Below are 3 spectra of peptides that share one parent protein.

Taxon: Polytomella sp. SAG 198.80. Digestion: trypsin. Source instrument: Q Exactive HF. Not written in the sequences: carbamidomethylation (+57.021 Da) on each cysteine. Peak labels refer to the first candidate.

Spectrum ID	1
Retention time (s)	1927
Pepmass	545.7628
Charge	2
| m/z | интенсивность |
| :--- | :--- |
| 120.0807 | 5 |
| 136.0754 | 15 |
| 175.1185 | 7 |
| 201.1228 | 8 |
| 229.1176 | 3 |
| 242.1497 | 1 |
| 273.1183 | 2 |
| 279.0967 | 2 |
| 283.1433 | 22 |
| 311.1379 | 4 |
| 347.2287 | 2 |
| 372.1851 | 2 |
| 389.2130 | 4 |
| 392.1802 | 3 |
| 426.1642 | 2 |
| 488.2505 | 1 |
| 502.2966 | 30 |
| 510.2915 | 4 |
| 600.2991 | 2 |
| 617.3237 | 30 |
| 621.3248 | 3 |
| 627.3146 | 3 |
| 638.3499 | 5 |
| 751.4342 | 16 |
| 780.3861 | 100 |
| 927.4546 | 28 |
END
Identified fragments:
175.1185 → y1
389.2130 → y3
502.2966 → y4
617.3237 → y5
780.3861 → y6
927.4546 → y7
311.1379 → b2
273.1183 → y2-NH3
372.1851 → y3-NH3
600.2991 → y5-NH3
283.1433 → a2
201.1228 → internal-DI-CO
229.1176 → internal-DI
279.0967 → internal-YD
392.1802 → internal-YDI
426.1642 → internal-FYD
120.0807 → immonium F
136.0754 → immonium Y
ID: YFYDIVDR (99%)

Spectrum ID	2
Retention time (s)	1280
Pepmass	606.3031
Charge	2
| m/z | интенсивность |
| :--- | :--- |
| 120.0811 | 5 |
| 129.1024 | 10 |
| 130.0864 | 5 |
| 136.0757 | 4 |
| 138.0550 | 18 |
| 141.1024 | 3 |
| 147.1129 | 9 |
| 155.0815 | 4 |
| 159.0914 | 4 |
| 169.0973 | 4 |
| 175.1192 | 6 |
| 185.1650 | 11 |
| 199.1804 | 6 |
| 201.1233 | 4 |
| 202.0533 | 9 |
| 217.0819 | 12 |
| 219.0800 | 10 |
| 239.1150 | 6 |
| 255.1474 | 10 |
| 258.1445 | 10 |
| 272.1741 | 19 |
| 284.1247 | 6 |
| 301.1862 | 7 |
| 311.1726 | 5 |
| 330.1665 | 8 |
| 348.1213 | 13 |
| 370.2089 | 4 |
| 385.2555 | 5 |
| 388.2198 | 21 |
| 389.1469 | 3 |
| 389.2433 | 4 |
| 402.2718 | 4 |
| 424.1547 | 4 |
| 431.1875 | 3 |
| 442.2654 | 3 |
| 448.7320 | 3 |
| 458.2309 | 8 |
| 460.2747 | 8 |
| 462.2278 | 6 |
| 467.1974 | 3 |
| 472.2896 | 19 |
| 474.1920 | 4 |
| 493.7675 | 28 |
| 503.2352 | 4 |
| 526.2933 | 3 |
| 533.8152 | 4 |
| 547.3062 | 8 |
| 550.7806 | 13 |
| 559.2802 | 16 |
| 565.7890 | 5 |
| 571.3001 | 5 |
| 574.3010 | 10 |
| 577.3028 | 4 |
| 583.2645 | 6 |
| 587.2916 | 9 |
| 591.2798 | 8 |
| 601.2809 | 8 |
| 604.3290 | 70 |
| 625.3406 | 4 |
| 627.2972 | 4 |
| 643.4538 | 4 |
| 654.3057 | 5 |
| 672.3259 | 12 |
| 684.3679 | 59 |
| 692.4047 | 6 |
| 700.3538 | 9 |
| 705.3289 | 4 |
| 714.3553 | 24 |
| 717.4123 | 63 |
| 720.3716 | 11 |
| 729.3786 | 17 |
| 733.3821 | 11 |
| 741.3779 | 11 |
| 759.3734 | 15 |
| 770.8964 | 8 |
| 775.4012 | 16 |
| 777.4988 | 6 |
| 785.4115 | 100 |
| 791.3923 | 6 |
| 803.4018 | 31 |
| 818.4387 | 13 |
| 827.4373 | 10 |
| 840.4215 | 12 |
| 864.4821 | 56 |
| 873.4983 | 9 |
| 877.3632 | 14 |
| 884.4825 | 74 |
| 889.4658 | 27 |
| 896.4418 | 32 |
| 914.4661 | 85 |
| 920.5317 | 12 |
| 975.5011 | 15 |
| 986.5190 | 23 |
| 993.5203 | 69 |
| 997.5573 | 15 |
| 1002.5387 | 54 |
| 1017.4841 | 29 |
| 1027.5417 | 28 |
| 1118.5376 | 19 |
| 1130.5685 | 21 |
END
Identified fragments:
147.1129 → y1
389.2433 → y3
460.2747 → y4
547.3062 → y5
604.3290 → y6
717.4123 → y7
864.4821 → y8
993.5203 → y9
219.0800 → b2
348.1213 → b3
129.1024 → y1-H2O
130.0864 → y1-NH3
258.1445 → y2-H2O
442.2654 → y4-H2O
975.5011 → y9-H2O
155.0815 → b2-CH4SO
284.1247 → b3-CH4SO
574.3010 → precursor-CH4SO 2+
424.1547 → internal-M[+15.9949]EF
120.0811 → immonium F
ID: AM[+15.9949]EFIGSAIEK (99%)

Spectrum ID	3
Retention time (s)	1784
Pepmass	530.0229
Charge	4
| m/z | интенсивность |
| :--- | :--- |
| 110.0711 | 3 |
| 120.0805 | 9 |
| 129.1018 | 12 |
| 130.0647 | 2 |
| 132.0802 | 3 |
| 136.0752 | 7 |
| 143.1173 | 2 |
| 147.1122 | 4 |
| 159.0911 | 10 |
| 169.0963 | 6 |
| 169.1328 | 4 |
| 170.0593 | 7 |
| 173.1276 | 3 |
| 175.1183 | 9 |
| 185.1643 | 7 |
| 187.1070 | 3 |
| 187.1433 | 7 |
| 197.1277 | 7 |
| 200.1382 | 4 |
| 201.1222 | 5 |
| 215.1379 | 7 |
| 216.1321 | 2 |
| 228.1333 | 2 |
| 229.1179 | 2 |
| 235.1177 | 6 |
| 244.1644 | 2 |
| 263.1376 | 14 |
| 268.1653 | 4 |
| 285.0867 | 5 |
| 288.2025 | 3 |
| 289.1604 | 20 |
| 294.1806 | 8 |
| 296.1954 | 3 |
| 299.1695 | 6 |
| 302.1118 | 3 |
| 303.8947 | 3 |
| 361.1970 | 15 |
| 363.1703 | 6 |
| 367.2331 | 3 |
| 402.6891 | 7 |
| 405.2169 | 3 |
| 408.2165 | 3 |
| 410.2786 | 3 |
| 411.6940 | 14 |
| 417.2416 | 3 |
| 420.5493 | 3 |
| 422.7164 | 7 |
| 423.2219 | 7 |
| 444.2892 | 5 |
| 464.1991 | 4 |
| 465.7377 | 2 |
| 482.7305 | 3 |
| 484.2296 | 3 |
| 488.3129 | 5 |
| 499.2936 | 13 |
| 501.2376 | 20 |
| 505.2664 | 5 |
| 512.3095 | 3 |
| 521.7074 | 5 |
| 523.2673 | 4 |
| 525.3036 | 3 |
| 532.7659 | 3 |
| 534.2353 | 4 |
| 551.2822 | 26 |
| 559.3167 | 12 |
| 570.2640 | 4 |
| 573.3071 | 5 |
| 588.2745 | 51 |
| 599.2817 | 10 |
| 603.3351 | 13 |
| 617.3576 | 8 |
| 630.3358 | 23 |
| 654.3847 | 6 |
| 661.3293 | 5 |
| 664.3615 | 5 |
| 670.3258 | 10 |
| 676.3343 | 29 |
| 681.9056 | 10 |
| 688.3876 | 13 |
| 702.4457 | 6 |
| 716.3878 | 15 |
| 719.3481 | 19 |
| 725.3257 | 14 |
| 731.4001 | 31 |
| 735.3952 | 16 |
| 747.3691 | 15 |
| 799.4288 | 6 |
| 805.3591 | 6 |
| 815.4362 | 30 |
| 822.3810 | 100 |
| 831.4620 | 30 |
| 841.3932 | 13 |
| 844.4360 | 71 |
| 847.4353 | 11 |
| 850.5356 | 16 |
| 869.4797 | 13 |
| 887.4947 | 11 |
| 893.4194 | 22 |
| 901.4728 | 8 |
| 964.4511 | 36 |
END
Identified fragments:
175.1183 → y1
289.1604 → y2
501.2376 → y4
588.2745 → y5
725.3257 → y6
363.1703 → y6 2+
822.3810 → y7
411.6940 → y7 2+
893.4194 → y8
964.4511 → y9
482.7305 → y9 2+
420.5493 → y12 3+
815.4362 → y15 2+
302.1118 → b2
570.2640 → y5-H2O
805.3591 → y7-NH3
402.6891 → y7-H2O 2+
599.2817 → b5-NH3
296.1954 → internal-PVV
367.2331 → internal-PVVA
110.0711 → immonium H
159.0911 → immonium W
ID: WDVSKLEPVVAAPHSPDNR (99%)

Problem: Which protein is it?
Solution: Aconitase/3-isopropylmalate dehydratase large subunit alpha/beta/alpha domain-containing protein (PPAR00522_LOCUS15009, A0A7S0YKB9, Polytomella parva).

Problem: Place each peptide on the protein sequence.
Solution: YFYDIVDR (134-141), AMEFIGSAIEK (246-256), WDVSKLEPVVAAPHSPDNR (314-332).

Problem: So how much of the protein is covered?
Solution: Residue count: 38 covered of 483 total (8%).